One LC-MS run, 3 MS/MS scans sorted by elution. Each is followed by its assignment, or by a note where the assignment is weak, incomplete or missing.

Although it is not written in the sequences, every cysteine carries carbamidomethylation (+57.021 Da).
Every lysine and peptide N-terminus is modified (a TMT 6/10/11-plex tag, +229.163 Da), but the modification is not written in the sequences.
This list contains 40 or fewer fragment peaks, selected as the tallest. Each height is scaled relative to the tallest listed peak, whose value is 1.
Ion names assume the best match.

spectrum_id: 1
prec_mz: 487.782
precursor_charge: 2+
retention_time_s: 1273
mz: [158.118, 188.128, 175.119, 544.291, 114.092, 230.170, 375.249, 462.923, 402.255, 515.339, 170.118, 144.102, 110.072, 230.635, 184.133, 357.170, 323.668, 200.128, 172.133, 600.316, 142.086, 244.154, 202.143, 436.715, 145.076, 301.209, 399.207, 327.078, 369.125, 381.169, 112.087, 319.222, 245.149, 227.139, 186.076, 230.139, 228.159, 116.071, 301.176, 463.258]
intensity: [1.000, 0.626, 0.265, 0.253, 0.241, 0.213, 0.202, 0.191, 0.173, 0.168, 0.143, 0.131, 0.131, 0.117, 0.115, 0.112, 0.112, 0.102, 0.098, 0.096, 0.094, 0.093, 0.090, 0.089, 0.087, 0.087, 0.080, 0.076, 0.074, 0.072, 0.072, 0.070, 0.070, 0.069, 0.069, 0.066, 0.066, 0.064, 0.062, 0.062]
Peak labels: no assignments
Assignment: not identified

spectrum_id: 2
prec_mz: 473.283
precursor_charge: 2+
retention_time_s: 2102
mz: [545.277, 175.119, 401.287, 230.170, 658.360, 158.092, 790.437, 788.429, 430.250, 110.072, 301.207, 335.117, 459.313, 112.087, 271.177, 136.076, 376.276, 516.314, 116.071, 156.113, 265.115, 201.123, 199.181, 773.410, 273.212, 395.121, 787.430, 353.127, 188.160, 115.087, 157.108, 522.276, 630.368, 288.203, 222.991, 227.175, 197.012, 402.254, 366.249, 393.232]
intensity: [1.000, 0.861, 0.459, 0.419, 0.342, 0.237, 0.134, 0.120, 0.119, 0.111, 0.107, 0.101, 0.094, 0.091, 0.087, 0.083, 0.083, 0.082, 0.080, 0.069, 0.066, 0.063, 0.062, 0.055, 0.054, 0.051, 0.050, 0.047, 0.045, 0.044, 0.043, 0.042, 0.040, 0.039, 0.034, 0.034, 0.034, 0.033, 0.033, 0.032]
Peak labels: no assignments
Assignment: unassigned

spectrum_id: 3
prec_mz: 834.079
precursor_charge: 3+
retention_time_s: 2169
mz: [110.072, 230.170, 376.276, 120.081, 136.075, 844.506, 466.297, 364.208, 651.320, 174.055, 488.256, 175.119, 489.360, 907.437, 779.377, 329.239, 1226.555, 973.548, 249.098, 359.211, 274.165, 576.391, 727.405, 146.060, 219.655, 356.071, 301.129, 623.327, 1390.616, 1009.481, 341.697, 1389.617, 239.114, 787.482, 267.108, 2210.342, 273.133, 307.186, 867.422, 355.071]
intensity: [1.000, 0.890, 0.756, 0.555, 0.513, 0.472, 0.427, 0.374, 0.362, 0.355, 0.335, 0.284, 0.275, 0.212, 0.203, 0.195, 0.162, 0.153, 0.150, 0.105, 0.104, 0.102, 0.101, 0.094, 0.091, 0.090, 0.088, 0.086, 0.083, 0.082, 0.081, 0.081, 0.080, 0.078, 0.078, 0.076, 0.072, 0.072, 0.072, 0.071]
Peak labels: no assignments
Assignment: unknown

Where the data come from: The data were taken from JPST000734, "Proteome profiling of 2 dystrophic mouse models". The sample was sourced from Mus musculus. Sample details: strain: C57BL/6 background; material: tibialis anterior muscle; health: mixed: healthy and Duchenne muscular dystrophy models; multiplexed genotypes: wild type, mdx, mdx52 (3 mice each); fraction: IEF fraction 63. The digesting enzyme was trypsin. Fragmentation: HCD; instrument: Q Exactive.